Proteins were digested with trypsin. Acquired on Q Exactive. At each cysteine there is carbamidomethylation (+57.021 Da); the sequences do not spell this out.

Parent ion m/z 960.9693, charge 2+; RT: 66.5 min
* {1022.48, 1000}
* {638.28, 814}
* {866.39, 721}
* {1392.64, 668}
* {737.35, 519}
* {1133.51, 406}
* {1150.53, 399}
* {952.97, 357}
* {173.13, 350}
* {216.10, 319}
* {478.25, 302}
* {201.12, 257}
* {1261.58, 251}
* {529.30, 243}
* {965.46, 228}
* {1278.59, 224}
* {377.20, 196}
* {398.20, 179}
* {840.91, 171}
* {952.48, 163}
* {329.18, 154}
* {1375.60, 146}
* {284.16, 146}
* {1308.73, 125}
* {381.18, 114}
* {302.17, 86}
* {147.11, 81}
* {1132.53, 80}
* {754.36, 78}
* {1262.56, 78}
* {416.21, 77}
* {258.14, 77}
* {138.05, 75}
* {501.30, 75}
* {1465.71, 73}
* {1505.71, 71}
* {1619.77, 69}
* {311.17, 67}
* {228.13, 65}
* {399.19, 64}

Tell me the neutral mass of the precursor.
1919.924 Da = 2 × (m/z − 1.00728).

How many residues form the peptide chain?
It contains 17 residues.

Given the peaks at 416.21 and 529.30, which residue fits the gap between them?
The gap equals 113.09 and corresponds to leucine or isoleucine (L/I), which has a residue mass of 113.08.

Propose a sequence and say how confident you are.
- SLTNLNQQGVEVCTTEK (0.99)

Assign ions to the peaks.
147.11,y1+
377.20,y3+
478.25,y4+
638.28,y5+
737.35,y6+
866.39,y7+
965.46,y8+
1022.48,y9+
1150.53,y10+
1278.59,y11+
1392.64,y12+
1505.71,y13+
1619.77,y14+
201.12,b2+
302.17,b3+
416.21,b4+
529.30,b5+
258.14,y2-H2O+
1132.53,y10-H2O+
1133.51,y10-NH3+
1261.58,y11-NH3+
1375.60,y12-NH3+
284.16,b3-H2O+
398.20,b4-H2O+
399.19,b4-NH3+
754.36,b7-NH3+
173.13,a2+
501.30,a5+
216.10,int(TN)
228.13,int(NL)
311.17,int(LTN-H2O)
329.18,int(LTN)

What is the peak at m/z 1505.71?
m/z 1505.71: y13+, the last 13 residues (LNQQGVEVCTTEK), charge 1+.

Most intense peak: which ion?
Peak at m/z 1022.48, assigned y9+: the last 9 residues (GVEVCTTEK), charge 1+.